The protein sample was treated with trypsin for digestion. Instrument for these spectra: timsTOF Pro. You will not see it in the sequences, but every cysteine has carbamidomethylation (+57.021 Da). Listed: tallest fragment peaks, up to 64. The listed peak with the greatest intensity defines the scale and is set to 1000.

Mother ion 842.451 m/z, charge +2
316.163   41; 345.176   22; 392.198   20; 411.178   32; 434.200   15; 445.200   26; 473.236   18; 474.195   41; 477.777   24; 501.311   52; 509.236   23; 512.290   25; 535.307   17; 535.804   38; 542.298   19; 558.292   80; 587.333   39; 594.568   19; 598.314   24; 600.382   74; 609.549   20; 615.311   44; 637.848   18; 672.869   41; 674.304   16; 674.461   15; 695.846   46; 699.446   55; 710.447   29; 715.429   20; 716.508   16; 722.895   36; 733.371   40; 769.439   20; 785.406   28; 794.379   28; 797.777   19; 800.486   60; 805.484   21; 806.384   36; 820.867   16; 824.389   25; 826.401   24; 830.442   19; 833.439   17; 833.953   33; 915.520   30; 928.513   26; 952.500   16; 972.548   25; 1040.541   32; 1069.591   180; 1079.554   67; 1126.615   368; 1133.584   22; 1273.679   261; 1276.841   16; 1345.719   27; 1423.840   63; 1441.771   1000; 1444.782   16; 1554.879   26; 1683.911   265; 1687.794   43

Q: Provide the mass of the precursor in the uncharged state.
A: Applying (m/z − 1.00728) × 2 yields 1682.887 Da.

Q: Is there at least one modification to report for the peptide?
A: Negative.

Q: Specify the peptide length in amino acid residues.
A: Number of residues: 16.

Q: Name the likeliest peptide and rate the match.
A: EIPAFGPGDTVVVQVR 99%

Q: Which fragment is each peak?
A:
  501.31 y_4
  600.38 y_5
  699.45 y_6
  800.49 y_7
  915.52 y_8
  972.55 y_9
  1069.59 y_10
  535.31 y_10++
  1126.62 y_11
  1273.68 y_12
  672.87 y_13++
  1441.77 y_14
  1554.88 y_15
  558.29 b_5
  615.31 b_6
  477.78 y_9-H2O++
  833.44 parent-H2O++
  833.95 parent-NH3++
  316.16 PAF internal

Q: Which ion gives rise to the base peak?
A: m/z 1441.771 is identified as y_14, representing the last 14 residues (PAFGPGDTVVVQVR), charge 1+.